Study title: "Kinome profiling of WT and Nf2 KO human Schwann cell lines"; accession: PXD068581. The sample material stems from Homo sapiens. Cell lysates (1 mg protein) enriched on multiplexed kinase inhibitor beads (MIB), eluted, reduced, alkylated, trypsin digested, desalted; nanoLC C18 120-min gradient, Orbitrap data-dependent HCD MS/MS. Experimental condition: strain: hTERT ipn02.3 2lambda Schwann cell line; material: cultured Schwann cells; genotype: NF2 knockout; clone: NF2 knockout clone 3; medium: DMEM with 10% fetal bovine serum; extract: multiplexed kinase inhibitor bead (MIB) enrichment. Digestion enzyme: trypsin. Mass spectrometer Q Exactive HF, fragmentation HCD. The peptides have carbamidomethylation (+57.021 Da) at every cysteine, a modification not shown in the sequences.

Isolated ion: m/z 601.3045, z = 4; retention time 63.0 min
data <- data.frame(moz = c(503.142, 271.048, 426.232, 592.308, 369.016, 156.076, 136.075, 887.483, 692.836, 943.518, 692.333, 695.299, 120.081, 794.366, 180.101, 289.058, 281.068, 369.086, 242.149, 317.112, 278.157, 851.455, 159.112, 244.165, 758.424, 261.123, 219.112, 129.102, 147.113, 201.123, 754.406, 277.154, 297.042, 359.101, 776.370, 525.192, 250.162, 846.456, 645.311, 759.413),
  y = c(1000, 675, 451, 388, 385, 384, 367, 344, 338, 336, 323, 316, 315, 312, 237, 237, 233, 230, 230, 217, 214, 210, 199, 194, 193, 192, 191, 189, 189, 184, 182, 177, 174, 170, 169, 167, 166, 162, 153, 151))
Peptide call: EEHEVAVLGAPHNPAPPTSTVIH (90%)
Mods: none
Error: -5.7 ppm
Source protein: Interferon-induced transmembrane protein 3 (IFITM3, Q01628)
Protein positions: 25-47
Protein's organism: Homo sapiens
Precursor neutral mass: 2401.189 Da
Order taken from the database: E1-E4, V5-A6, L8-N13, P14-A15, P17-S19, T20-I22
Annotated peaks: 156.076 = y(1), 242.149 = int LGA, 426.232 = y(8)++, 525.192 = b(4), 645.311 = b(19)+++, 692.333 = b(13)++, 692.836 = b(13)++ M+1, 695.299 = b(6), 754.406 = y(7), 776.370 = b(15)++, 794.366 = b(7), 851.455 = y(8)